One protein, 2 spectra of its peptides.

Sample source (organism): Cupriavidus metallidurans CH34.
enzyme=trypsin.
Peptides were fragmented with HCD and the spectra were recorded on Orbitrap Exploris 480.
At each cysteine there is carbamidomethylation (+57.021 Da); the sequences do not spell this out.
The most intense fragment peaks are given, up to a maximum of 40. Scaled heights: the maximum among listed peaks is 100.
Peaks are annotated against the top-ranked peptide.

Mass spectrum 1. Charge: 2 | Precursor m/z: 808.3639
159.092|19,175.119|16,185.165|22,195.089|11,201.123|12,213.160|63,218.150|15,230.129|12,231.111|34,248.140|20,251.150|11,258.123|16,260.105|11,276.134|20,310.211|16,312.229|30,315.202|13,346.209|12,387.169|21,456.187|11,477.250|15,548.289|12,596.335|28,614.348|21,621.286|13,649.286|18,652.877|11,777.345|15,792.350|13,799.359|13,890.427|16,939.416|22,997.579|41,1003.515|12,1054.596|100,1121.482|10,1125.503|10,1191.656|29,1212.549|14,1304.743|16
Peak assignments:
159.09 → Imm-W
201.12 → y2-NH3+
218.15 → y2+
248.14 → a2+
258.12 → b2-H2O+
276.13 → b2+
346.21 → y3+
387.17 → b3-NH3+
477.25 → y4+
548.29 → y5+
792.35 → y7+
799.36 → prec-H2O++
939.42 → b7+
1121.48 → b9-H2O+
1125.50 → y9+
1212.55 → y10+
Peptide matches:
* QFQSWFDEAMQAK (99%)

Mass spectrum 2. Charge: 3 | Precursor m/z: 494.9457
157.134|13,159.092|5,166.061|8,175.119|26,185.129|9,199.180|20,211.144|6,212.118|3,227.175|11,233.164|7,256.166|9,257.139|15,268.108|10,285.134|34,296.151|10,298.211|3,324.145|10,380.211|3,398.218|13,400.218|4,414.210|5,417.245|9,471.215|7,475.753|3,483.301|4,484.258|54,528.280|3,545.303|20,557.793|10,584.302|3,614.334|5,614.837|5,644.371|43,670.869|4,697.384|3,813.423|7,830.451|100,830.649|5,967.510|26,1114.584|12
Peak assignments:
157.13 → int(AL-CO)
159.09 → Imm-W
175.12 → y1+
185.13 → int(AL)
199.18 → int(LL-CO)
227.18 → int(LL)
256.17 → b3+
257.14 → int(FH-CO)
285.13 → int(FH)
296.15 → int(HW-CO)
298.21 → int(ALL)
324.15 → int(HW)
398.22 → int(LFH)
400.22 → y3-NH3+
414.21 → int(WVQ)
417.25 → y3+
471.22 → int(FHW)
484.26 → y7++
528.28 → y4-NH3+
545.30 → y4+
557.79 → y8++
614.33 → y9++
614.84 → y9++ isotope
644.37 → y5+
697.38 → y11-H2O++
813.42 → y6-NH3+
830.45 → y6+
967.51 → y7+
1114.58 → y8+
Peptide matches:
* AALLFHWVQLER (99%)

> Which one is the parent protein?
Pyridoxine/pyridoxamine 5'-phosphate oxidase (pdxH, Q1LK07).

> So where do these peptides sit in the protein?
QFQSWFDEAMQAK (28-40), AALLFHWVQLER (93-104).

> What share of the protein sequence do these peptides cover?
Of 212 residues, they cover 25 (12%).